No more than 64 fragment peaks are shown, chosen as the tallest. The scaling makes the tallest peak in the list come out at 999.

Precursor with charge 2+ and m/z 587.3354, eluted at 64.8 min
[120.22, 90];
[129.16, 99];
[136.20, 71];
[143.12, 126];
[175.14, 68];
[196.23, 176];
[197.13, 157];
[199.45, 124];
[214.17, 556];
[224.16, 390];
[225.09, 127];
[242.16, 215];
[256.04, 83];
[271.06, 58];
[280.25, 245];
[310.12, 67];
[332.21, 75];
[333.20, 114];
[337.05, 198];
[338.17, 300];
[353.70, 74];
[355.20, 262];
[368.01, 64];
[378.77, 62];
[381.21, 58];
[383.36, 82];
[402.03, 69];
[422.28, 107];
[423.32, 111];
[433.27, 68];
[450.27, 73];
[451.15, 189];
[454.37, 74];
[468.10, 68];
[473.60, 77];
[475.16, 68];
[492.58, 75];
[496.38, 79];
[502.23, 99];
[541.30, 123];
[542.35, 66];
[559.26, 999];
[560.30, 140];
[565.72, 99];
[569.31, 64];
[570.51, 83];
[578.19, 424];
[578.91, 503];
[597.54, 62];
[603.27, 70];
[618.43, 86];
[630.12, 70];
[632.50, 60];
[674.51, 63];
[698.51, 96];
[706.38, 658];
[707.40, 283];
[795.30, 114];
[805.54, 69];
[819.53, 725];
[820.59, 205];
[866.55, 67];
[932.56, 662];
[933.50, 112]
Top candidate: QLIIFPEGTR, probability 0.99
Mods: none; Chemical formula: C54H88N14O15; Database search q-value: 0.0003
Fragment assignments: 559.26 (y5), 819.53 (y7), 932.56 (y8), 706.38 (y6), 214.17 (a2), 578.19 (parent-H2O 2+), 224.16 (b2-H2O), 338.17 (b3-NH3), 707.40 (y6 M+1), 355.20 (b3), 280.25 (y5 2+), 242.16 (b2), 820.59 (y7 M+1), 560.30 (y5 M+1), 541.30 (y5-H2O), 333.20 (y3), 933.50 (y8 M+1), 120.22 (imm. F), 353.70 (y6 2+), 450.27 (b4-H2O), 175.14 (y1)

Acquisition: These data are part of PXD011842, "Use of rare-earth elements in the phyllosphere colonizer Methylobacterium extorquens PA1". Sample species: Methylorubrum extorquens PA1. Sample details: strain: PA1; material: bacterial cells. Digestion was done with trypsin. Instrument used: Orbitrap Fusion. Fragmentation used: HCD. Expect fragment mass errors of up to 0.5 m/z.